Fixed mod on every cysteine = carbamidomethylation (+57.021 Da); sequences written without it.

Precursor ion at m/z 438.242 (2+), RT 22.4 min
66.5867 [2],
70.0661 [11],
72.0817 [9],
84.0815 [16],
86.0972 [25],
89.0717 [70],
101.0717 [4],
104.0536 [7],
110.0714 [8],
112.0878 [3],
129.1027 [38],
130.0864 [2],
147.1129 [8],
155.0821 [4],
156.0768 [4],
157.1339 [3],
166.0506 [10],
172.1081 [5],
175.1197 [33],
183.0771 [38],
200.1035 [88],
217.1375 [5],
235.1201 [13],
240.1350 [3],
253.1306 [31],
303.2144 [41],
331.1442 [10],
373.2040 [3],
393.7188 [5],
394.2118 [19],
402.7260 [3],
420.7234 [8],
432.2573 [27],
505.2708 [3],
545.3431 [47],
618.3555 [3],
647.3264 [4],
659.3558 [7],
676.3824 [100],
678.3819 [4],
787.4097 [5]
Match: AQMIEKR (confident)
Molecular formula: C36H66N12O11S
Calculated monoisotopic mass: 874.4695 Da
Bonds covered: 6 of 6
Protein match: Spectrin alpha chain, non-erythrocytic 1 (Sptan1, P16546)
Location: 1538-1544
Measured neutral mass: 874.469 Da
Residues the ladder does not order: none
Fragment matches: {"84.0815": "imm(K-17)", "86.0972": "imm(L/I)", "101.0717": "imm(Q)", "104.0536": "imm(M)", "112.0878": "imm(R-17)", "172.1081": "a(2)", "175.1197": "y(1)", "183.0771": "b(2)-17", "200.1035": "b(2)", "303.2144": "y(2)", "331.1442": "b(3)", "393.7188": "y(6)-18^2+", "394.2118": "y(6)-17^2+", "402.7260": "y(6)^2+", "432.2573": "y(3)", "545.3431": "y(4)", "659.3558": "y(5)-17", "676.3824": "y(5)", "787.4097": "y(6)-17"}

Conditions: The origin of the sample is Mus musculus. Experimental condition: material: whole brain lysate immunoprecipitate; treatment: control IgG IP; extract: gel plug in-gel tryptic digest. Protease: trypsin. MS used: Q Exactive Plus.